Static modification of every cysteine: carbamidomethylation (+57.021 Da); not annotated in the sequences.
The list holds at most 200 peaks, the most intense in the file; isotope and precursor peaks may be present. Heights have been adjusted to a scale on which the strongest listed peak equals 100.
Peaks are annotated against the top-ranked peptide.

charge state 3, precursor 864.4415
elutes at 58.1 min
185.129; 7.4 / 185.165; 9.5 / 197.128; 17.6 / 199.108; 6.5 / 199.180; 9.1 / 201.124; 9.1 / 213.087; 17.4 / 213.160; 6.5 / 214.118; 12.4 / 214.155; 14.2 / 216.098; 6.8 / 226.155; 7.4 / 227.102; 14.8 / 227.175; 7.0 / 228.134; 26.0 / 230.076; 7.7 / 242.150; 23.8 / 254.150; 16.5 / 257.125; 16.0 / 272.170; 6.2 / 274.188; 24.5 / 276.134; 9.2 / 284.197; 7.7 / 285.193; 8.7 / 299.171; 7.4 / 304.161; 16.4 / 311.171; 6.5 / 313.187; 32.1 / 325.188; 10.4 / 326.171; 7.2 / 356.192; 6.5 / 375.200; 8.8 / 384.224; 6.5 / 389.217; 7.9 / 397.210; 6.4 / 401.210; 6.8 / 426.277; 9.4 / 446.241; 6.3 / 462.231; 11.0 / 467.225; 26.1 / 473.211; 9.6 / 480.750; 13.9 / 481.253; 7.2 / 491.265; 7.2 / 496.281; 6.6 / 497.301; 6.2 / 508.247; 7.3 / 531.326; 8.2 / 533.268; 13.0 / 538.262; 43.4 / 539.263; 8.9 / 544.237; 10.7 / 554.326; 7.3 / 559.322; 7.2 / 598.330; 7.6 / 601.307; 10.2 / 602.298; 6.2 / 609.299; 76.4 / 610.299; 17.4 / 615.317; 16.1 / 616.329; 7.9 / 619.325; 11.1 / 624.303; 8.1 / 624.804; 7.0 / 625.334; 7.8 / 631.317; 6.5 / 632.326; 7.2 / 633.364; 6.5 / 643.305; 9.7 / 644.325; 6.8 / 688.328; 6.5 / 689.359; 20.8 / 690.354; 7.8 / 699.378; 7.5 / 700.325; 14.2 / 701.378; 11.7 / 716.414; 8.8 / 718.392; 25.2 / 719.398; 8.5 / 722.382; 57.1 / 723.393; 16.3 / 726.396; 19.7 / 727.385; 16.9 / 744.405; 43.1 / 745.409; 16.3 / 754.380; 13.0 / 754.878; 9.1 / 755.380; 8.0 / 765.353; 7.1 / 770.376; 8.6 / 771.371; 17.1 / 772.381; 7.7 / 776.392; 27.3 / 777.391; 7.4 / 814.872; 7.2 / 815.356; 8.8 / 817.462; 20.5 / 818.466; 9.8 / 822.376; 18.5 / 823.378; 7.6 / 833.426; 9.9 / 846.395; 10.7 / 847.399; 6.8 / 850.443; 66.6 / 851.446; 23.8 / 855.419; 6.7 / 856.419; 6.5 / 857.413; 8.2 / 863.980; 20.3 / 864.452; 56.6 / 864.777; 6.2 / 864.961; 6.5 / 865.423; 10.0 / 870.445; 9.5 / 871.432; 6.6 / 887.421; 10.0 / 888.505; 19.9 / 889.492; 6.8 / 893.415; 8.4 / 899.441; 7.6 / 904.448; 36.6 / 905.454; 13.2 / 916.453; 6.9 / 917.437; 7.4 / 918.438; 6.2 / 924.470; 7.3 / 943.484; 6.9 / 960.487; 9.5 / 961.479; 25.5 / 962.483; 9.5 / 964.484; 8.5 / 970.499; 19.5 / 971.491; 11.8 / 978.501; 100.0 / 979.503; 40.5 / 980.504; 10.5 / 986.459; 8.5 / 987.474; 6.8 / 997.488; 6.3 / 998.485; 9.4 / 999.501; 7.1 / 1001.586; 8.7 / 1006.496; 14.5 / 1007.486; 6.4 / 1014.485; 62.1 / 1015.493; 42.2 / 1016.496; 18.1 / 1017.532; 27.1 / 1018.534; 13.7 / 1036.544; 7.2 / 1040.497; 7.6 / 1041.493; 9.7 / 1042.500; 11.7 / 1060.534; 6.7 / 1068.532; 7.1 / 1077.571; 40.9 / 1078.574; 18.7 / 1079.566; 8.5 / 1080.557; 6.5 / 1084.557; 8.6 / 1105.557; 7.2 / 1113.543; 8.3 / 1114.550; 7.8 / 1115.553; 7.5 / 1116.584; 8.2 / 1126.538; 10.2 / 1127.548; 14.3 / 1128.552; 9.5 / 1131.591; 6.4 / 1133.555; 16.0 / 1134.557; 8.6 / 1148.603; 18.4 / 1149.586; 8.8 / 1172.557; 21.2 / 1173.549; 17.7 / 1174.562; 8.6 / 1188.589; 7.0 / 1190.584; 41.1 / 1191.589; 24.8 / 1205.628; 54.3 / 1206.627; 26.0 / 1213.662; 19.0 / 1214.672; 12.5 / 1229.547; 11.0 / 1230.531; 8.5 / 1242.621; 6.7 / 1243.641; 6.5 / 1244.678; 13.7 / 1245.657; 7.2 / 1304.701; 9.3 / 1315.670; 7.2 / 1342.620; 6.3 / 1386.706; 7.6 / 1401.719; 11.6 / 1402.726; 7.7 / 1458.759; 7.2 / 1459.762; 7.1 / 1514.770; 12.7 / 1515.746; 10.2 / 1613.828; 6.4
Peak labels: 304.161 y2, 467.225 y3, 538.262 y4, 609.299 y5, 722.382 y6, 850.443 y7, 978.501 y8, 1077.571 y9, 1148.603 y10, 1205.628 y11, 1304.701 y12, 701.378 y13^2, 1458.759 y14, 924.470 y17^2, 284.197 b3, 559.322 b6, 744.405 b8, 970.499 b10, 1133.555 b11, 1190.584 b12, 1386.706 b14, 1514.770 b16, 1613.828 b17, 960.487 y8-H2O, 961.479 y8-NH3, 480.750 y8-H2O^2, 1060.534 y9-NH3, 598.330 b7-H2O, 726.396 b8-H2O, 531.326 a6, 716.414 a8, 864.452 p^3, 185.129 internal LA, 197.128 internal PV, 199.108 internal PE-CO, 214.155 internal QL-CO, 227.102 internal PE, 228.134 internal VQ, 242.150 internal QL, 254.150 internal GPV, 257.125 internal QQ, 276.134 internal GFA, 299.171 internal AVQ, 311.171 internal GPVG, 313.187 internal QLA, 325.188 internal PVGA, 356.192 internal VQQ, 375.200 internal GLGF, 384.224 internal QLAA, 389.217 internal LGFA, 544.237 internal PEYGP, 643.305 internal PEYGPV, 481.253 y8-H2O^2 isotope, 539.263 y4 isotope, 610.299 y5 isotope, 745.409 b8 isotope, 851.446 y7 isotope, 962.483 y8-NH3 isotope, 979.503 y8 isotope, 980.504 y8 2nd isotope, 1078.574 y9 isotope, 1134.557 b11 isotope, 1191.589 b12 isotope, 1206.627 y11 isotope, 1459.762 y14 isotope
Rank 1: LGLGFAGQPEYGPVGAVQQLAAYER - 90%
Modified residues: none
Molecular formula: C118H179N31O35
Calculated mass: 2590.3180 Da
Error: -5.9 ppm
Bonds covered: 17 of 24
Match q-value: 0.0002
Neutral mass: 2590.303 Da
Order taken from the database: L1-L3, G4-A6, G7-Q8, P9-E10, E24-R25

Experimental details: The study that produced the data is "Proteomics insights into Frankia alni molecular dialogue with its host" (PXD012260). Organism(s): Frankia alni ACN14a. Recorded for this sample: strain: ACN14a. Protease for the digest: trypsin. Note that the instrument was Q Exactive.